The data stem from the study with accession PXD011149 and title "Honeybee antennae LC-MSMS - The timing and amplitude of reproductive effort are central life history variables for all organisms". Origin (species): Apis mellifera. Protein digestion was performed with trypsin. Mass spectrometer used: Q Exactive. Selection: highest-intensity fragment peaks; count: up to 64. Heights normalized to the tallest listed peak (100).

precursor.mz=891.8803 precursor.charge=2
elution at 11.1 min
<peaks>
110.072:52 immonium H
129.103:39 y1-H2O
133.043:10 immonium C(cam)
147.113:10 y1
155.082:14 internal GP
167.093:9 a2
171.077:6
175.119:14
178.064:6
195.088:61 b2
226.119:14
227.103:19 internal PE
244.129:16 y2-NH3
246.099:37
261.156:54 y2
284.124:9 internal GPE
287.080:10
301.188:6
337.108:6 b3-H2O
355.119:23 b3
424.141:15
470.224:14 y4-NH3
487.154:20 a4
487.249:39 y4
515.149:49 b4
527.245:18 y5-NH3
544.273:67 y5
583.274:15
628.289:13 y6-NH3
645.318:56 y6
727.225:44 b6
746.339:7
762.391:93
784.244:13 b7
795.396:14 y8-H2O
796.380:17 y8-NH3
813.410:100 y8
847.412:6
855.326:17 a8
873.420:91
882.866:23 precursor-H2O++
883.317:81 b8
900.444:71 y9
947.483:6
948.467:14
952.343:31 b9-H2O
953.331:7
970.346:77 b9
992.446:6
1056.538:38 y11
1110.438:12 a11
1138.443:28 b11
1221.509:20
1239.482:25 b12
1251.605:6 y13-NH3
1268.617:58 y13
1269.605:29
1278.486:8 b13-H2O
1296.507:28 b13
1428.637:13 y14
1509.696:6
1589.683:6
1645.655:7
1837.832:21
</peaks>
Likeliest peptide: HGC[+57.0215]C[+57.0215]PDGVSPATGPENK, probability 99%
Mods: carbamidomethylation on C3 and carbamidomethylation on C4 | Chemical formula: C71H111N23O27S2 | Monoisotopic mass: 1781.7461 Da | Precursor mass error: -0.0 ppm | Explained intensity: 75% | Bond coverage: 12 of 16 | Taxon: Apis mellifera | Measured neutral mass: 1781.746 Da